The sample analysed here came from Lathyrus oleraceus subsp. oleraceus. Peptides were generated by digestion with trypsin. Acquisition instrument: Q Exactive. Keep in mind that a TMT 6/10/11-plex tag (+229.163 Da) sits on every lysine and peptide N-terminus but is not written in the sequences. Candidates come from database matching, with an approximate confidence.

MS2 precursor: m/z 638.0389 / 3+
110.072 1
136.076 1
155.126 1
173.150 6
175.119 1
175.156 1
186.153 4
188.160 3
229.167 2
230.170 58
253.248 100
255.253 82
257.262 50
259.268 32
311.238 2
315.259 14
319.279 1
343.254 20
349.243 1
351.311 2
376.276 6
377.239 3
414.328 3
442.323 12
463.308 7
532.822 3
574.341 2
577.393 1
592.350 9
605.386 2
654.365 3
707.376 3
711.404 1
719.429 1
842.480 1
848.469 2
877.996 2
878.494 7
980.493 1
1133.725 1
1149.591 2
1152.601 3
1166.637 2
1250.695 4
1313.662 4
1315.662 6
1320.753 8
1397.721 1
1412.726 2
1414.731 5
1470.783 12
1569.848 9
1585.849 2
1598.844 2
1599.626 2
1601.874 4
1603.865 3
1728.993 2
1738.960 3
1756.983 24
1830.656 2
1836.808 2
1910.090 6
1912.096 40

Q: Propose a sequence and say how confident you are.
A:
* IVYGGEKDESK (confidence 99%)

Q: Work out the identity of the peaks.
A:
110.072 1 none
136.076 1 immonium Y
155.126 1 none
173.150 6 none
175.119 1 none
175.156 1 none
186.153 4 none
188.160 3 none
229.167 2 none
230.170 58 whole tag
253.248 100 none
255.253 82 none
257.262 50 none
259.268 32 none
311.238 2 none
315.259 14 a1
319.279 1 none
343.254 20 b1
349.243 1 none
351.311 2 none
376.276 6 y1
377.239 3 none
414.328 3 a2
442.323 12 b2
463.308 7 y2
532.822 3 y5++
574.341 2 y3-H2O
577.393 1 a3
592.350 9 y3
605.386 2 b3
654.365 3 y8++
707.376 3 y4
711.404 1 none
719.429 1 b5
842.480 1 none
848.469 2 b6
877.996 2 none
878.494 7 none
980.493 1 none
1133.725 1 none
1149.591 2 none
1152.601 3 none
1166.637 2 none
1250.695 4 y7
1313.662 4 none
1315.662 6 none
1320.753 8 b8
1397.721 1 none
1412.726 2 none
1414.731 5 none
1470.783 12 y9
1569.848 9 y10
1585.849 2 none
1598.844 2 none
1599.626 2 none
1601.874 4 none
1603.865 3 none
1728.993 2 none
1738.960 3 none
1756.983 24 none
1830.656 2 none
1836.808 2 none
1910.090 6 none
1912.096 40 prec

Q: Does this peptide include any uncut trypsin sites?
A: Yes, 1; the enzyme did not cut after K7.

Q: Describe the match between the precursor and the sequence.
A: The error is +1.4 ppm relative to the theoretical m/z of 638.0380.